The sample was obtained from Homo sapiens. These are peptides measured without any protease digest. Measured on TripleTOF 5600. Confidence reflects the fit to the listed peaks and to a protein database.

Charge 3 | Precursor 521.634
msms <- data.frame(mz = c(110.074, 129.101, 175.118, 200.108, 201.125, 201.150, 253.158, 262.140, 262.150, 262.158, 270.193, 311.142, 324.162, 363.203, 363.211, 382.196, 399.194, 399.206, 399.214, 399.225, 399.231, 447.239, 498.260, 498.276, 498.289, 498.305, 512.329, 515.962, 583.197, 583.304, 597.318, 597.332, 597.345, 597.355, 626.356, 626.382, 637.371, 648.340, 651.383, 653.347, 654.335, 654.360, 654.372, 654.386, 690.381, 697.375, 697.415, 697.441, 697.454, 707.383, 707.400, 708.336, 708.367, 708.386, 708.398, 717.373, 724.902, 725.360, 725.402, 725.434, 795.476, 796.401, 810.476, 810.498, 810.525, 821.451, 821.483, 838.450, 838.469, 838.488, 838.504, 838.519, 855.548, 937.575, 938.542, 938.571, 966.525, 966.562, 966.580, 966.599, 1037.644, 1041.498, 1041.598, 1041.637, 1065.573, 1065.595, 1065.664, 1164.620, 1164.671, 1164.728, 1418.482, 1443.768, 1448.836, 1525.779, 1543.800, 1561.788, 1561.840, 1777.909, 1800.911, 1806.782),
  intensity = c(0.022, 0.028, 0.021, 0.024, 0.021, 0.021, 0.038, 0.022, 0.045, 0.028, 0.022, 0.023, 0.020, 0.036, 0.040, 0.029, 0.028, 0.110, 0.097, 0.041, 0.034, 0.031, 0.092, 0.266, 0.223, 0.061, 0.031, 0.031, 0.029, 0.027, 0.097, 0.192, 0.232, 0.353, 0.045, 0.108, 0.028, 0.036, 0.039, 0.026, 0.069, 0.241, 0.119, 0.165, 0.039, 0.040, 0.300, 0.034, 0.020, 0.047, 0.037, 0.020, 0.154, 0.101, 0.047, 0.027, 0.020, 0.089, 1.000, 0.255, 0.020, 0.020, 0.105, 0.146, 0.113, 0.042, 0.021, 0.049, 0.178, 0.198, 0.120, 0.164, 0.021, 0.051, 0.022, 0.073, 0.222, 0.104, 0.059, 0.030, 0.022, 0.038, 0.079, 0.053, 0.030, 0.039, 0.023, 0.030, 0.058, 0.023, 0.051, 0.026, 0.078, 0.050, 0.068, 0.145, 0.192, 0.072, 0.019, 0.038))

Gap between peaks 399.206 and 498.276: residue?
The observed gap, 99.070, agrees with the residue mass of valine (V), 99.068.

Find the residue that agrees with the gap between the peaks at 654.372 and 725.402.
It works out to 71.030, which fits alanine (A) (residue mass 71.037).

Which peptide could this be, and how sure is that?
1. LRQAAGGALQVVHSR	99%

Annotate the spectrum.
- b8, 725.402
- a8, 697.415
- y4, 498.276
- b6, 597.345
- b9, 838.488
- a9, 810.498
- b7, 654.372
- y3, 399.206
- b10, 966.562
- b8-NH3, 708.386
- b12, 1164.671
- y2, 262.150
- b9-NH3, 821.451
- b13(2+), 651.383
- b11, 1065.595
- b2-NH3, 253.158
- b8-H2O, 707.400
- b8(2+), 363.203
- parent-NH3(3+), 515.962
- y12(2+), 583.304
- y3(2+), 200.108
- H immonium, 110.074
- b2, 270.193
- a10, 938.542
- y1, 175.118
- internal VHS, 324.162

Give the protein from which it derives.
Solute carrier family 38 member 10 (SLC38A10, Q9HBR0), residues 1093 to 1107.

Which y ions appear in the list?
y1, y2, y3, y4 and y12.

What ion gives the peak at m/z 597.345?
Identity of m/z 597.345: b6 - the first 6 residues (LRQAAG), charge 1+.